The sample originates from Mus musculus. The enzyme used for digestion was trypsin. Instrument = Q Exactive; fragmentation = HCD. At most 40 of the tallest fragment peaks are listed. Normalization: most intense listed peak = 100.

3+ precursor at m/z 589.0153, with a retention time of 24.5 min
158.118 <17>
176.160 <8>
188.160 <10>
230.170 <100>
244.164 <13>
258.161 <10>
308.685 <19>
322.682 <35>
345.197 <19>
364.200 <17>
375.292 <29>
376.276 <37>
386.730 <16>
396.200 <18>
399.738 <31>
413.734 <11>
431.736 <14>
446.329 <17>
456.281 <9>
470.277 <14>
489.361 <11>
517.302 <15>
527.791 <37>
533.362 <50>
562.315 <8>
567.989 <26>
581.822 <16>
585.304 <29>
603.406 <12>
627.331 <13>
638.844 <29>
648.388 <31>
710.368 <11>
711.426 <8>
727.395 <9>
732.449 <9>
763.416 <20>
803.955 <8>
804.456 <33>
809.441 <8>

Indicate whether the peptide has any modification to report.
Yes. Modification entry: a TMT 6/10/11-plex tag on the N-terminus, a TMT 6/10/11-plex tag on K2 and a TMT 6/10/11-plex tag on K9.

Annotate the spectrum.
376.28 is y1 +K[+229.1629] | 489.36 is y2 +I | 603.41 is y3 +N | 732.45 is y4 +E | 345.20 is b1 +[+229.1629]-D | 517.30 is b5^2 | 581.82 is b6^2 +E | 638.84 is b7^2 +N | 230.17 is intact tag

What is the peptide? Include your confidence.
[+229.1629]-DK[+229.1629]TTEENIK[+229.1629] (prob. 99%)

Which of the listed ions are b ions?
b1, b5, b6 and b7.